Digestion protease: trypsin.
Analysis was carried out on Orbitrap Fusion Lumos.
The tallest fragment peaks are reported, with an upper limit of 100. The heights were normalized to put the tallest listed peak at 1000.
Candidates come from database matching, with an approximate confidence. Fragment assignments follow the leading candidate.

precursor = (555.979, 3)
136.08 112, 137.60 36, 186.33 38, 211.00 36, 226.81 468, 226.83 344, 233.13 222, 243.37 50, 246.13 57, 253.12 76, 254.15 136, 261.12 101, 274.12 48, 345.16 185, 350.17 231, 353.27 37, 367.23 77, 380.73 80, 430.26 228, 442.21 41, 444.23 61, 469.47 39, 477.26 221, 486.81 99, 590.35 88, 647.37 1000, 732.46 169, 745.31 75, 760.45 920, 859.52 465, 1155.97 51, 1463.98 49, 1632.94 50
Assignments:
253.12 y2 +YA
350.17 y3 +P
477.26 b2 +[TMTpro]-GD
590.35 b3 +L
647.37 b4 +G
760.45 b5 +L
859.52 b6 +V
732.46 a5
233.13 int(PY-CO)
246.13 int(C[Carbamidomethyl]L-CO)
261.12 int(PY)
274.12 int(C[Carbamidomethyl]L)
345.16 int(IAC[Carbamidomethyl])
442.21 int(AC[Carbamidomethyl]LP)
444.23 int(VIAC[Carbamidomethyl])
136.08 immonium Y
Interpretation: [TMTpro]-GDLGLVIAC[Carbamidomethyl]LPYA, high
Formula: C70[13C]7H125N15[15N]2O21S
Matched intensity: 68%
Observed mass: 1664.915 Da
Order not shown by the fragments: G1-D2, I7-L10, Y12-A13